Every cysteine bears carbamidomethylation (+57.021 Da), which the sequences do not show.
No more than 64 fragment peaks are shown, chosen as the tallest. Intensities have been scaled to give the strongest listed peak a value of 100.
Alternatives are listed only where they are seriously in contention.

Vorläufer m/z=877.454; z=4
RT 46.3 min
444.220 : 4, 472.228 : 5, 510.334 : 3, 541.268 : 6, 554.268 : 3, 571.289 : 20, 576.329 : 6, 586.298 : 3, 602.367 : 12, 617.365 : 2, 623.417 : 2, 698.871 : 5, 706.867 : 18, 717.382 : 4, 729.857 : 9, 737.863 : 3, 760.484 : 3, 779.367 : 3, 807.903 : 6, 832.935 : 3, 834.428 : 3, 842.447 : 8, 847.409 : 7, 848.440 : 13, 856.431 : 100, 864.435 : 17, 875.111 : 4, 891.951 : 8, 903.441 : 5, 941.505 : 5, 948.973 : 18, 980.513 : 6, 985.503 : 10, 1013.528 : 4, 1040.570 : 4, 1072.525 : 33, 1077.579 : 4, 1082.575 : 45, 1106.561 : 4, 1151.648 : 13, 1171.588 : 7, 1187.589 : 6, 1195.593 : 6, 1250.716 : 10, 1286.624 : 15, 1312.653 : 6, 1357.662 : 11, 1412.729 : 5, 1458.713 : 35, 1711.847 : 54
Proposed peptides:
#1 M[+15.9949]NPLVSLLHLYDVVNAPGVTADVSHMDTGAVVR, 0.99
Explained intensity: 76%; Bond coverage: 18 of 32; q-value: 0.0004; Neutral mass: 3505.787 Da
Peak identities:
* 472.23 = b4
* 510.33 = int. PLVSL
* 541.27 = int. PGVTAD
* 554.27 = b5-NH3
* 571.29 = b5
* 586.30 = y11^2+
* 602.37 = y6
* 623.42 = int. PLVSLL
* 706.87 = b12^2+
* 717.38 = y7
* 729.86 = y14^2+
* 807.90 = y16^2+
* 848.44 = y8
* 856.43 = y17^2+
* 875.11 = y25^3+
* 891.95 = y18^2+
* 948.97 = y19^2+
* 985.50 = y9
* 1072.53 = y10
* 1082.58 = y31^3+
* 1171.59 = y11
* 1286.62 = y12
* 1357.66 = y13
* 1412.73 = b12
* 1458.71 = y14
* 1711.85 = y17

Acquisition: Source organism: Arabidopsis thaliana. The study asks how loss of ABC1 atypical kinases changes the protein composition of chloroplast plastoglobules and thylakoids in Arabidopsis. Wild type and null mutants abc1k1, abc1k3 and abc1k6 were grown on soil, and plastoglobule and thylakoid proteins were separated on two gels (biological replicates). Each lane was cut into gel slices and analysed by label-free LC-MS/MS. Protease used: trypsin. The mass spectrometer used for acquisition was Q Exactive.